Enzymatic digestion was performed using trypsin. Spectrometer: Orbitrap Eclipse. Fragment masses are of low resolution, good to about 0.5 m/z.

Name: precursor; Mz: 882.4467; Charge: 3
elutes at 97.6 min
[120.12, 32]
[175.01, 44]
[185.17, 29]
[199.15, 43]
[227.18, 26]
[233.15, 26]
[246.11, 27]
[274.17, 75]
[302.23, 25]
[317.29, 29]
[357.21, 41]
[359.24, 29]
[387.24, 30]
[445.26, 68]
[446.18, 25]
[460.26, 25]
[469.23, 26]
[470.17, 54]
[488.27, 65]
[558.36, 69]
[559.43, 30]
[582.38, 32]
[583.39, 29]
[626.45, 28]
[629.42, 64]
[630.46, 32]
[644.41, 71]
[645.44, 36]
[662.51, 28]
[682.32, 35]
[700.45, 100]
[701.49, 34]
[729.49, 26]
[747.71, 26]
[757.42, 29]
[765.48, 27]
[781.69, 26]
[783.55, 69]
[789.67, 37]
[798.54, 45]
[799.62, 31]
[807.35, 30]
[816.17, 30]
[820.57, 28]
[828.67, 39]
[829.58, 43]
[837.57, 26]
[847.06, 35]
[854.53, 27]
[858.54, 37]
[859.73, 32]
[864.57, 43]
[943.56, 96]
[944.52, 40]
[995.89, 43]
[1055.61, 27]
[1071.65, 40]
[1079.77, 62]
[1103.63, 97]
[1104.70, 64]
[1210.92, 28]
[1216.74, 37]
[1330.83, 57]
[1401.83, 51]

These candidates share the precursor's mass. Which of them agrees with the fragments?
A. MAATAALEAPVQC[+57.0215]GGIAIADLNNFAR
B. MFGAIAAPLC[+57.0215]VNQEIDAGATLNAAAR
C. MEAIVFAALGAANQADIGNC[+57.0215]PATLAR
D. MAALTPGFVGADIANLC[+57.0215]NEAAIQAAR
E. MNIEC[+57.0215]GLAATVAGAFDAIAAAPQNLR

(D)

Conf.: firm, 99%
Identified fragments:
mz,ion
246.11,y2
317.29,y3
445.26,y4
558.36,y5
629.42,y6
700.45,y7
829.58,y8
943.56,y9
1103.63,y10
1216.74,y11
1330.83,y12
1401.83,y13
1079.77,y21^2
274.17,b3
387.24,b4
488.27,b5
359.24,a4
460.26,a5
175.01,y1 or a2
120.12,Imm-F
446.18,y4 13C
559.43,y5 13C
630.46,y6 13C
944.52,y9 13C
1104.70,y10 13C